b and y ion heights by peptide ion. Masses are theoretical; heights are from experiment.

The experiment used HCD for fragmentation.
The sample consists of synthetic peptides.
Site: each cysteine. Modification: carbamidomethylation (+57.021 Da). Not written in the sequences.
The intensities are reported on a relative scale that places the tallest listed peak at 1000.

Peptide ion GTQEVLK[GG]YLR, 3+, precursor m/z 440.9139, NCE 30
159.0764,180 b2
175.1190,220 y1
287.1350,30 b3
288.2030,250 y2
347.2057,170 y4++
403.7478,280 y5++
416.1776,80 b4
451.2664,1000 y3
453.2820,60 y6++
515.2460,50 b5
628.3301,20 b6
693.4042,410 y4
806.4883,230 y5
905.5567,110 y6
1034.5994,20 y7

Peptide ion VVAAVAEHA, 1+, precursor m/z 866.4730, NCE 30
199.1441,160 b2
227.1139,1000 y2
270.1812,230 b3
341.2183,730 b4
356.1565,290 y3
427.1936,580 y4
440.2867,230 b5
511.3239,360 b6
597.2991,170 y6
640.3665,190 b7
668.3362,180 y7
777.4254,290 b8

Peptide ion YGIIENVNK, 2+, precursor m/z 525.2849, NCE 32
147.1128,70 y1
221.0921,540 b2
261.1557,350 y2
334.1761,290 b3
358.7005,30 y6++
360.2242,110 y3
415.2425,30 y7++
447.2602,20 b4
474.2671,280 y4
603.3097,650 y5
716.3937,1000 y6
829.4778,200 y7
886.4993,500 y8

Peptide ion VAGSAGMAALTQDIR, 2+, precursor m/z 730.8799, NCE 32
171.1128,310 b2
175.1190,150 y1
228.1343,170 b3
288.2030,650 y2
315.1663,110 b4
386.2034,50 b5
403.2299,60 y3
443.2249,50 b6
531.2885,100 y4
574.2654,40 b7
632.3362,430 y5
645.3025,40 b8
716.3396,40 b9
745.4203,420 y6
816.4574,710 y7
887.4945,1000 y8
1018.5350,350 y9
1058.5299,20 b12
1075.5564,880 y10
1146.5936,340 y11
1233.6256,70 y12
1290.6471,250 y13
1361.6842,40 y14

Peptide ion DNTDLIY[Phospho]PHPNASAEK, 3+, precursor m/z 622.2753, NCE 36
147.1128,520 y1
230.0771,370 b2
276.1554,90 y2
331.1248,40 b3
347.1925,40 y3
358.6823,40 y7++
427.2118,320 y8++
434.2245,50 y4
475.7382,130 y9++
505.2617,90 y5
559.2358,30 b5
597.2530,350 y10++
619.3046,100 y6
653.7950,180 y11++
710.3370,170 y12++
716.3574,1000 y7
767.8505,40 y13++
853.4163,180 y8
950.4690,580 y9
1193.4987,100 y10